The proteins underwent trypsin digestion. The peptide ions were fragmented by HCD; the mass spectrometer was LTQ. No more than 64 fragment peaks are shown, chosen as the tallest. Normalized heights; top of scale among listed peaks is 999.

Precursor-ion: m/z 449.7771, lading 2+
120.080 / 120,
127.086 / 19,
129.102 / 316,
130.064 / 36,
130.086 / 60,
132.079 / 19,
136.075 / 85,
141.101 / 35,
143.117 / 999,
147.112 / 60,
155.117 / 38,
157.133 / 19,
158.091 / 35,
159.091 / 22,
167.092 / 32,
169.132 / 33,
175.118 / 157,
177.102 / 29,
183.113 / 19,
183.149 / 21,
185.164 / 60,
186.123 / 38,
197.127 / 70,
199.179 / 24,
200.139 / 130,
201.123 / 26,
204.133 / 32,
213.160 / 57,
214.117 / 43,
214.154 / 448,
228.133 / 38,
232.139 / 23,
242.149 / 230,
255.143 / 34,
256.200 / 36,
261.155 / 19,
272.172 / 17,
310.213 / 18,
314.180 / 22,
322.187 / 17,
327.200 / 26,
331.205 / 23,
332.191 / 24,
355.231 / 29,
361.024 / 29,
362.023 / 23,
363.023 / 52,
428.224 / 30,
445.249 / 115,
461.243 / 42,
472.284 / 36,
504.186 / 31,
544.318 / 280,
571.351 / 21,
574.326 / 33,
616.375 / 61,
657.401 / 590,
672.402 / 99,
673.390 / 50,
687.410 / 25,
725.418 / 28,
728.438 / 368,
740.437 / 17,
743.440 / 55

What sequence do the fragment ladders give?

Precursor m/z 449.7771, charge 2+, neutral mass 897.540 Da.

y series, C-terminal end first, starting from the mass of water plus a proton (19.018):
y1 175.118: +156.100 = R
y2 232.139: +57.021 = G
y3 331.205: +99.066 = V
y4 445.249: +114.044 = N
y5 544.318: +99.069 = V
y6 657.401: +113.083 = L/I
y7 728.438: +71.037 = A
End of the y ladder to MH+: 170.11 = L/I with the terminal +57.02

b ions in order from the N-terminus, measured from a proton (1.007):
b2 242.149: +241.142 = a gap that may be L/I + Q (this step gives no order)
b3 355.231: +113.082 = L/I

Record: peptide (cam)-LAIVNVGR, matched; mass 897.540 Da, calculated. Telling L from I takes more than these masses.

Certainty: fairly high
Interpreted peaks: [(175.12, "y1"), (232.14, "y2"), (331.21, "y3"), (445.25, "y4"), (544.32, "y5"), (657.40, "y6"), (728.44, "y7"), (242.15, "b2"), (355.23, "b3"), (158.09, "y1-NH3"), (314.18, "y3-NH3"), (428.22, "y4-NH3"), (143.12, "a1"), (214.15, "a2"), (185.16, "internal IV-CO"), (186.12, "internal VN-CO"), (213.16, "internal IV"), (214.12, "internal VN"), (327.20, "internal IVN")]